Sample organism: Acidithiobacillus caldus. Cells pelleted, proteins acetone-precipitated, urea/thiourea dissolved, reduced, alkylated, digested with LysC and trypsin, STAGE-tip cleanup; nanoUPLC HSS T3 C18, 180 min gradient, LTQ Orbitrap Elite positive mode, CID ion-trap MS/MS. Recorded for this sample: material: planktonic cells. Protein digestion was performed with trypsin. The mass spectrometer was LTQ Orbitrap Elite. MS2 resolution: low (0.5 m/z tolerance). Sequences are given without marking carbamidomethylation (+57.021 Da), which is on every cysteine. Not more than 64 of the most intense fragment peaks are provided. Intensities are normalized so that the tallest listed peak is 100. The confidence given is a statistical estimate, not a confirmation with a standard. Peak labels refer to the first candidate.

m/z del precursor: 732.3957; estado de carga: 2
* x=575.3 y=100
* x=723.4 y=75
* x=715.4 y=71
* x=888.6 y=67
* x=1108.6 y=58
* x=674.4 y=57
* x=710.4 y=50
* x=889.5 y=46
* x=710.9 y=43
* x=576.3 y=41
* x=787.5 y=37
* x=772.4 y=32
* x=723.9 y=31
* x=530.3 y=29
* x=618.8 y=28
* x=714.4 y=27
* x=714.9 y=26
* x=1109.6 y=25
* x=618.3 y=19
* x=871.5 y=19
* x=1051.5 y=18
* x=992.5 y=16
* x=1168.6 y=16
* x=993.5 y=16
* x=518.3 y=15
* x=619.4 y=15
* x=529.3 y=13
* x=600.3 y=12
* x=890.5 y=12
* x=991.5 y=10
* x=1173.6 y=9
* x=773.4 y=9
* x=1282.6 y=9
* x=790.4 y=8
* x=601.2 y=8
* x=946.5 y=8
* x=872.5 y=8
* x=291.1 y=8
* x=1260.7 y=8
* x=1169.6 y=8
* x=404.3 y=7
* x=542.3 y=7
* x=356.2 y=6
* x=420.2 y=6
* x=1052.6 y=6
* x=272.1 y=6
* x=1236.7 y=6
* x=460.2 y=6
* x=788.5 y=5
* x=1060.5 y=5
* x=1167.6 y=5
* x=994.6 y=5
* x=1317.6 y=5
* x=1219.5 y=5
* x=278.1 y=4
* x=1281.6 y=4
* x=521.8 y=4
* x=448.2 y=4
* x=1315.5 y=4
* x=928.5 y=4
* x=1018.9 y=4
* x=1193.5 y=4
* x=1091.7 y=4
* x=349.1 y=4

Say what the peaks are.
291.1 -> y3 +SGK | 404.3 -> y4 +L | 518.3 -> y5 +N | 575.3 -> y6 +G | 674.4 -> y7 +V | 787.5 -> y8 +I | 888.6 -> y9 +T | 1051.5 -> y10 +Y | 1108.6 -> y11 +G | 1236.7 -> y12 +Q | 618.8 -> y12 2+ | 356.2 -> b4 | 790.4 -> b8 | 946.5 -> b10 +VG | 1060.5 -> b11 +N | 1173.6 -> b12 +L | 1260.7 -> b13 +S | 1091.7 -> y11-NH3 | 772.4 -> b8-H2O | 928.5 -> b10-H2O | 871.5 -> b9-H2O or y9-NH3 | 723.4 -> precursor-H2O 2+ | 788.5 -> y8 isotope | 1052.6 -> y10 isotope | 1109.6 -> y11 isotope

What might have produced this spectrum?
AGVQGYTIVGNLSGK (almost certain)